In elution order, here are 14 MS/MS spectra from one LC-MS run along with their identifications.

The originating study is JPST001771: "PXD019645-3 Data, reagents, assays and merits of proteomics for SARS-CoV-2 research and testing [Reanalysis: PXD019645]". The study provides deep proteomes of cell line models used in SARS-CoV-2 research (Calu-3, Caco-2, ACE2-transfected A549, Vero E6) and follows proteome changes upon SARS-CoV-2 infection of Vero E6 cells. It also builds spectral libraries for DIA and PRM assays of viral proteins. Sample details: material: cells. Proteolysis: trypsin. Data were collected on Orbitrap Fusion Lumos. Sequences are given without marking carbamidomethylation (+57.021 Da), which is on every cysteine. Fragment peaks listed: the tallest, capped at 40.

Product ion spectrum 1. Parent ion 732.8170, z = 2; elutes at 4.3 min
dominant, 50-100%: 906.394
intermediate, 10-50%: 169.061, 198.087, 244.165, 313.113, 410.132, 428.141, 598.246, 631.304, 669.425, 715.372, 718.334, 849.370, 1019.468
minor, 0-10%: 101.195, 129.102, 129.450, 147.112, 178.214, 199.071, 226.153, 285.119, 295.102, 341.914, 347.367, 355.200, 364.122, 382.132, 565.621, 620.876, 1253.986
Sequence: EGGSDLGMSGNSEPK
Chance of being right: 99%
Lower-ranked matches: -
Calculated mass: 1463.6198 Da | Error: -0.3 ppm | Cleavages seen: 7 of 14 | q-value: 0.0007 | Measured neutral mass: 1463.619 Da
Fragment assignments:
  129.10 y1-H2O+
  147.11 y1+
  169.06 b2-H2O+
  226.15 y2-H2O+
  244.17 y2+
  313.11 b4-H2O+
  355.20 y3-H2O+
  428.14 b5-H2O+
  598.25 b7-H2O+
  631.30 y6+
  718.33 y7+
  849.37 y8+
  906.39 y9+
  1019.47 y10+

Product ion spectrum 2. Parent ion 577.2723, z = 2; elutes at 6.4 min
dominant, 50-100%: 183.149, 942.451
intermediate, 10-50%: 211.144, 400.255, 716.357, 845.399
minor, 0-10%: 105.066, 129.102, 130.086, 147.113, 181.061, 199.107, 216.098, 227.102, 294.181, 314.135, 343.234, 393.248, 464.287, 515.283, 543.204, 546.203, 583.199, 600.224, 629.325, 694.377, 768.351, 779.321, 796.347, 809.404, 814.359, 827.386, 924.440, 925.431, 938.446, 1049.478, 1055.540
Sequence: SQEDTEAVFK
Chance of being right: 90%
Lower-ranked matches: -
Calculated mass: 1152.5299 Da | Error: +0.1 ppm | Cleavages seen: 7 of 9 | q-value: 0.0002 | Measured neutral mass: 1152.530 Da
Fragment assignments:
  129.10 y1-H2O+
  130.09 y1-NH3+
  147.11 y1+
  216.10 b2+
  294.18 y2+
  393.25 y3+
  464.29 y4+
  543.20 b5-H2O+
  694.38 y6+
  809.40 y7+
  938.45 y8+
  1049.48 y9-NH3+

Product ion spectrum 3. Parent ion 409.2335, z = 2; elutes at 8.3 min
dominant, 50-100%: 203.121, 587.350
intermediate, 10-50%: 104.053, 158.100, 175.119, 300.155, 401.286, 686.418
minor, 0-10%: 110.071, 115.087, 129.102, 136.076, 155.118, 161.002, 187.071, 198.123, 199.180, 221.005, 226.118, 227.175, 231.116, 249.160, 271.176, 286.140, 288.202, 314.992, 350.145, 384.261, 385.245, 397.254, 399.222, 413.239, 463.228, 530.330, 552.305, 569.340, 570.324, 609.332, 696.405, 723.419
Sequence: MVGELLR
Chance of being right: 99%
Lower-ranked matches: -
Calculated mass: 816.4528 Da | Error: -0.4 ppm | Cleavages seen: 6 of 6 | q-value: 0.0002 | Measured neutral mass: 816.452 Da
Fragment assignments:
  104.05 imm(M)
  175.12 y1+
  187.07 internal GE
  199.18 internal LL-CO
  203.12 a2+
  227.18 internal LL
  231.12 b2+
  271.18 y2-NH3+
  286.14 internal VGE
  288.20 y2+
  300.16 internal GEL
  384.26 y3-NH3+
  399.22 internal VGEL
  401.29 y3+
  413.24 internal GELL
  530.33 y4+
  569.34 y5-H2O+
  570.32 y5-NH3+
  587.35 y5+
  686.42 y6+

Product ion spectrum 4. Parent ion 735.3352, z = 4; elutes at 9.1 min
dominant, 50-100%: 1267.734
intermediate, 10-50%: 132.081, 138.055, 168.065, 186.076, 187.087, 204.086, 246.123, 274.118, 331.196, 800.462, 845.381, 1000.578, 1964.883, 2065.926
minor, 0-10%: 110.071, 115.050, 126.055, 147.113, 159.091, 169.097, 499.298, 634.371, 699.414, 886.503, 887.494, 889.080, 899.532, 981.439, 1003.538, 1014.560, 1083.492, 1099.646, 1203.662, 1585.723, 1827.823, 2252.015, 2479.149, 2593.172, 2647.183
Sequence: SWADNLWTHQNSSSLQTHPEGACPSK
Chance of being right: 90%
Lower-ranked matches: -
Calculated mass: 2937.3100 Da | Error: +0.6 ppm | Cleavages seen: 11 of 25 | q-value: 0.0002 | Measured neutral mass: 2937.312 Da
Fragment assignments:
  110.07 imm(H)
  147.11 y1+
  159.09 imm(W)
  246.12 a2+
  274.12 b2+
  331.20 y3+
  845.38 y8+
  889.08 y24+++
  1083.49 y10+
  1585.72 y15+
  1827.82 y17+
  1964.88 y18+
  2065.93 y19+
  2252.02 y20+
  2479.15 y22+
  2647.18 y24-H2O+

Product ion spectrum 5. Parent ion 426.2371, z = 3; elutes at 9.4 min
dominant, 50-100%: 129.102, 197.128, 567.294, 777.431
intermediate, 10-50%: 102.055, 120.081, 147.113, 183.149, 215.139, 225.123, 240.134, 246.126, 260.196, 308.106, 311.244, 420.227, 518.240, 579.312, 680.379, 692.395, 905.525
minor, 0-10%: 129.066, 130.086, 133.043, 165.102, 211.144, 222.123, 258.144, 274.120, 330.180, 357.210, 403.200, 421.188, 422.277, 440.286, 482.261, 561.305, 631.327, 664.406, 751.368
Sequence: ELEKPIFCLK
Chance of being right: 99%
Lower-ranked matches: -
Calculated mass: 1275.6897 Da | Error: -0.2 ppm | Cleavages seen: 7 of 9 | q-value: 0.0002 | Measured neutral mass: 1275.689 Da
Fragment assignments:
  102.06 a1+
  120.08 imm(F)
  129.10 y1-H2O+
  130.09 y1-NH3+
  133.04 imm(C(cam))
  147.11 y1+
  183.15 internal PI-CO
  211.14 internal PI
  215.14 a2+
  225.12 b2-H2O+
  240.13 internal EK-H2O
  246.13 internal CL-CO
  258.14 internal EK
  260.20 y2+
  274.12 internal CL
  308.11 internal FC
  403.20 y3-NH3+
  420.23 y3+
  421.19 internal IFC
  482.26 b4-H2O+
  518.24 internal PIFC
  567.29 y4+
  579.31 b5-H2O+
  631.33 internal PIFCL
  680.38 y5+
  692.40 b6-H2O+
  777.43 y6+
  905.53 y7+

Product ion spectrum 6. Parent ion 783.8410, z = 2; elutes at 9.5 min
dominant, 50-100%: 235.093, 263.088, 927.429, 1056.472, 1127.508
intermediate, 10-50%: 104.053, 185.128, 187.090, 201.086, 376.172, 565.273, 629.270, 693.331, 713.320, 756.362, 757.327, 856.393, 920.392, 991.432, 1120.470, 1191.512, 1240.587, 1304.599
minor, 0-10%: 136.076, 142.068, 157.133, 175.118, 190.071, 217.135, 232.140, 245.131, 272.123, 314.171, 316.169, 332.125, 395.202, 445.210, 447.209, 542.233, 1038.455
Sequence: MMIAEAYQSM[Oxidation]YGR
Chance of being right: 99%
Lower-ranked matches: -
Calculated mass: 1565.6677 Da | Error: -0.1 ppm | Cleavages seen: 11 of 12 | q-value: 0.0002 | Measured neutral mass: 1565.667 Da
Fragment assignments:
  104.05 imm(M)
  136.08 imm(Y)
  157.13 internal IA-CO
  175.12 y1+
  185.13 internal IA
  201.09 internal AE
  217.14 internal MI-CO
  232.14 y2+
  235.09 a2+
  245.13 internal MI
  263.09 b2+
  272.12 internal AEA
  314.17 internal IAE
  316.17 internal MIA
  376.17 b3+
  395.20 y3+
  445.21 internal MIAE
  447.21 b4+
  542.23 y4+
  565.27 y5-CH4SO+
  629.27 y5+
  693.33 y6-CH4SO+
  757.33 y6+
  856.39 y7-CH4SO+
  920.39 y7+
  927.43 y8-CH4SO+
  991.43 y8+
  1056.47 y9-CH4SO+
  1120.47 y9+
  1127.51 y10-CH4SO+
  1191.51 y10+
  1240.59 y11-CH4SO+
  1304.60 y11+

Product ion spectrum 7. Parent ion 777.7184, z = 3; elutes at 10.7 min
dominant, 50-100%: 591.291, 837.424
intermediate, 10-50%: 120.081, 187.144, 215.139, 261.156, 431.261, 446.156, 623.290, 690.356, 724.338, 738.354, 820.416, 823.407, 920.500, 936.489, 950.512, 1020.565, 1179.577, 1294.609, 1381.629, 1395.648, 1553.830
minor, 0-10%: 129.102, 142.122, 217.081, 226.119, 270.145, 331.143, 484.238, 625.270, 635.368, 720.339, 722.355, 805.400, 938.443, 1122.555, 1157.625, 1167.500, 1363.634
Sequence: ITGGGGHSAVVTDGGDLFVCGLNK
Chance of being right: 99%
Lower-ranked matches: -
Calculated mass: 2330.1325 Da | Error: +0.4 ppm | Cleavages seen: 12 of 23 | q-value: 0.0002 | Measured neutral mass: 2330.133 Da
Fragment assignments:
  120.08 imm(F)
  129.10 y1-H2O+
  187.14 a2+
  215.14 b2+
  217.08 internal TD
  261.16 y2+
  331.14 internal CGL
  431.26 y4+
  591.29 y5+
  690.36 y6+
  720.34 b9-H2O+
  738.35 b9+
  837.42 b10+
  936.49 b11+
  950.51 y8+
  1122.56 y10+
  1179.58 y11+
  1294.61 y12+
  1363.63 b16-H2O+
  1381.63 b16+
  1395.65 y13+

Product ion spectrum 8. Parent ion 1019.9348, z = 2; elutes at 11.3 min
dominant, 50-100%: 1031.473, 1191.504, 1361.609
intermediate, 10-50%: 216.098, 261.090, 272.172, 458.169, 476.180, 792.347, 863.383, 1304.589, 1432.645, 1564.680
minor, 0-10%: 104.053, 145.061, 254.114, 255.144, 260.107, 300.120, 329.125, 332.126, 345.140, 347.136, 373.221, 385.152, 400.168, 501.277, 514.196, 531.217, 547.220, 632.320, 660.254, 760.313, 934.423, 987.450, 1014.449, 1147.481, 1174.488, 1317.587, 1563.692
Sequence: SGAMEMAGLCPAACMQTPR
Chance of being right: 99%
Lower-ranked matches: -
Calculated mass: 2037.8563 Da | Error: -0.6 ppm | Cleavages seen: 16 of 18 | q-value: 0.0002 | Measured neutral mass: 2037.855 Da
Fragment assignments:
  104.05 imm(M)
  145.06 b2+
  216.10 b3+
  255.14 y2-NH3+
  260.11 internal MQ
  261.09 internal ME
  272.17 y2+
  329.13 b4-H2O+
  332.13 internal AME
  347.14 b4+
  373.22 y3+
  400.17 internal CPAA
  458.17 b5-H2O+
  476.18 b5+
  501.28 y4+
  632.32 y5+
  792.35 y6+
  863.38 y7+
  934.42 y8+
  1014.45 y9-NH3+
  1031.47 y9+
  1174.49 y10-NH3+
  1191.50 y10+
  1304.59 y11+
  1361.61 y12+
  1432.65 y13+
  1563.69 y14+

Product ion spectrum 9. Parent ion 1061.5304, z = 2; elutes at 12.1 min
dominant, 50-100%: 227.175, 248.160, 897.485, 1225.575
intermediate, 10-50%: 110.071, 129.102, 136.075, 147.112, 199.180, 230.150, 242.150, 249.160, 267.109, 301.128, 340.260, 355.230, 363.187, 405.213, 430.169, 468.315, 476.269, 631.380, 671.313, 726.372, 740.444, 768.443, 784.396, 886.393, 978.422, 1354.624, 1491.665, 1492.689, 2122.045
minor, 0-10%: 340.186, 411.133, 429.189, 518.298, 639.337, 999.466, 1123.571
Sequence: LLIQYHEPELCSYLDTK
Chance of being right: 99%
Lower-ranked matches: -
Calculated mass: 2121.0452 Da | Error: +0.5 ppm | Cleavages seen: 14 of 16 | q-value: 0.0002 | Measured neutral mass: 2121.046 Da
Fragment assignments:
  110.07 imm(H)
  129.10 y1-H2O+
  136.08 imm(Y)
  147.11 y1+
  199.18 a2+
  227.18 b2+
  230.15 y2-H2O+
  242.15 internal IQ
  248.16 y2+
  267.11 internal HE
  301.13 internal YH
  340.19 internal PEL
  340.26 b3+
  363.19 y3+
  405.21 internal IQY
  411.13 internal CSY
  429.19 internal QYH
  430.17 internal YHE
  468.32 b4+
  476.27 y4+
  518.30 internal LIQY
  631.38 b5+
  639.34 y5+
  726.37 y6+
  740.44 a6+
  768.44 b6+
  886.39 y7+
  897.49 b7+
  999.47 y8+
  1123.57 b9+
  1225.58 y10+
  1354.62 y11+
  1491.67 y12+
  2122.05 precursor+

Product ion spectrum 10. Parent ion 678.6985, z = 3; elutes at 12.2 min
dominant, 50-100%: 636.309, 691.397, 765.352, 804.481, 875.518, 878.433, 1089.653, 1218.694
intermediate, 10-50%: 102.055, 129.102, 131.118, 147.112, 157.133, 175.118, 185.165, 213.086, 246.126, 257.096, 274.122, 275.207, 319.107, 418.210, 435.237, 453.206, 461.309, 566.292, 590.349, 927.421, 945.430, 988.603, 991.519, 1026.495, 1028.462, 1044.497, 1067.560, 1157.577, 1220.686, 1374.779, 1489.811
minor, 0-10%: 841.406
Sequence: ICSALDGVETLAITESVKK
Chance of being right: 99%
Lower-ranked matches: -
Calculated mass: 2033.0715 Da | Error: +1.1 ppm | Cleavages seen: 13 of 18 | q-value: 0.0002 | Measured neutral mass: 2033.074 Da
Fragment assignments:
  102.06 imm(E)
  129.10 y1-H2O+
  147.11 y1+
  246.13 a2+
  274.12 b2+
  275.21 y2+
  319.11 internal CSA
  461.31 y4+
  590.35 y5+
  691.40 y6+
  804.48 y7+
  875.52 y8+
  927.42 b9-H2O+
  945.43 b9+
  988.60 y9+
  1028.46 b10-H2O+
  1089.65 y10+
  1218.69 y11+
  1374.78 y13+
  1489.81 y14+

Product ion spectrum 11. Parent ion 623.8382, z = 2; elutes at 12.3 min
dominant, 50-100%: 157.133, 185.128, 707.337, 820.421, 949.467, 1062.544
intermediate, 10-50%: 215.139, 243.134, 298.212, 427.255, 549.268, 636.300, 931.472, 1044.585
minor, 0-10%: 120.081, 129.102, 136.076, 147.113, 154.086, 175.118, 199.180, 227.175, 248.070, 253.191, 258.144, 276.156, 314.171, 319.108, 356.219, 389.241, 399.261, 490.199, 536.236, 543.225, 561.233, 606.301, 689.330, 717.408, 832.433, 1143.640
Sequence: ALLEIASCLEK
Chance of being right: 99%
Lower-ranked matches: -
Calculated mass: 1245.6639 Da | Error: -1.6 ppm | Cleavages seen: 9 of 10 | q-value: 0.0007 | Measured neutral mass: 1245.662 Da
Fragment assignments:
  129.10 y1-H2O+
  147.11 y1+
  157.13 a2+
  185.13 b2+
  199.18 internal LL-CO
  215.14 internal LE-CO
  227.18 internal LL
  243.13 internal LE
  248.07 internal SC
  258.14 y2-H2O+
  276.16 y2+
  298.21 b3+
  314.17 internal EIA
  319.11 internal ASC
  356.22 internal LLE
  389.24 y3+
  399.26 a4+
  427.26 b4+
  490.20 internal SCLE
  549.27 y4+
  636.30 y5+
  689.33 y6-H2O+
  707.34 y6+
  820.42 y7+
  949.47 y8+
  1062.54 y9+

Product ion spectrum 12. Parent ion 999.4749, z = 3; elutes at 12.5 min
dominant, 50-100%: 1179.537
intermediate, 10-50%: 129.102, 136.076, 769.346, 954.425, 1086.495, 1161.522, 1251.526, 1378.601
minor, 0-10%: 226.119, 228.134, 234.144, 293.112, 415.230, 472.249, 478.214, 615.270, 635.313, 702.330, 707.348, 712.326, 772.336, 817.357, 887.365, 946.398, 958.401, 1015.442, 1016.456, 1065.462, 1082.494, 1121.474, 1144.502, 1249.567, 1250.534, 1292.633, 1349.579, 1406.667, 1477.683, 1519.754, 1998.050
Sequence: KPPMMSIDDAYEVLNLPQGQGPHDESK
Chance of being right: 99%
Lower-ranked matches: -
Calculated mass: 2995.4056 Da | Error: -0.9 ppm | Cleavages seen: 14 of 26 | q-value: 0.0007 | Measured neutral mass: 2995.403 Da
Fragment assignments:
  129.10 y1-H2O+
  136.08 imm(Y)
  226.12 internal PQ
  228.13 internal LN
  234.14 y2+
  293.11 internal YE
  478.21 y4+
  615.27 y5+
  712.33 y6+
  769.35 y7+
  954.43 y9+
  1065.46 y10-NH3+
  1082.49 y10+
  1086.50 b10+
  1161.52 y11-H2O+
  1179.54 y11+
  1249.57 b11+
  1292.63 y12+
  1378.60 b12+
  1406.67 y13+
  1477.68 b13+
  1519.75 y14+

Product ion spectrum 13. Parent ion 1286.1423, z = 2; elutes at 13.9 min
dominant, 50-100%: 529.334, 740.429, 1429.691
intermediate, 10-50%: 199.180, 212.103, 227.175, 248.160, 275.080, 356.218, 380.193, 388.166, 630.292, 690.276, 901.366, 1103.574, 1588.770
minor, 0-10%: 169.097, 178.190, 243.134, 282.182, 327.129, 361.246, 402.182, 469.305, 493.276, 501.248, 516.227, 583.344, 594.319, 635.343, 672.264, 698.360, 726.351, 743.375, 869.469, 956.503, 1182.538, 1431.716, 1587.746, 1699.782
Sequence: LLELNCLQGTPGGDFSEPNPALTK
Chance of being right: 99%
Lower-ranked matches: -
Calculated mass: 2570.2687 Da | Error: +0.5 ppm | Cleavages seen: 14 of 23 | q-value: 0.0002 | Measured neutral mass: 2570.270 Da
Fragment assignments:
  169.10 internal PA
  199.18 a2+
  212.10 internal PN
  227.18 b2+
  243.13 internal LE
  248.16 y2+
  275.08 internal NC
  282.18 internal PAL
  327.13 internal PGGD
  356.22 b3+
  361.25 y3+
  380.19 internal PNPA
  388.17 internal LNC
  402.18 internal CLQ
  469.31 b4+
  493.28 internal PNPAL
  501.25 internal LNCL
  529.33 y5+
  583.34 b5+
  726.35 b6-NH3+
  740.43 y7+
  743.38 b6+
  869.47 y8+
  956.50 y9+
  1103.57 y10+
  1429.69 y14+
  1587.75 y16+

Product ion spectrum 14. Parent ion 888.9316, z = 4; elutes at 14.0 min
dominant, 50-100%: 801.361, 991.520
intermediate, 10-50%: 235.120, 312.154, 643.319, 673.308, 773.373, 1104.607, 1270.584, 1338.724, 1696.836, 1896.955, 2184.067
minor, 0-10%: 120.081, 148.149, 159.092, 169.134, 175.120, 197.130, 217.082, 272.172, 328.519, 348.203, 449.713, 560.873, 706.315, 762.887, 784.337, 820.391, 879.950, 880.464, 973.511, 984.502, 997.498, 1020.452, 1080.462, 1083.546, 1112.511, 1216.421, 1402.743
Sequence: DRGSWAQPVDTGVSEASLGDGEPHIPSLLSMSTR
Chance of being right: 90%
Lower-ranked matches: -
Calculated mass: 3551.6951 Da | Error: +0.6 ppm | Cleavages seen: 15 of 33 | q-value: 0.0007 | Measured neutral mass: 3551.697 Da
Fragment assignments:
  159.09 imm(W)
  169.13 internal PV-CO
  175.12 y1+
  197.13 internal PV
  217.08 internal DT
  235.12 internal PH
  312.15 internal PVD
  348.20 internal PHI
  449.71 b8++
  673.31 b6+
  762.89 y14++
  773.37 a7+
  784.34 b7-NH3+
  801.36 b7+
  973.51 y9-H2O+
  984.50 y19++
  991.52 y9+
  997.50 b9+
  1083.55 y21-H2O++
  1104.61 y10+
  1112.51 b10+
  1270.58 b12+
  1338.72 y12+
  1696.84 y16+
  1896.96 y18+
  2184.07 y21+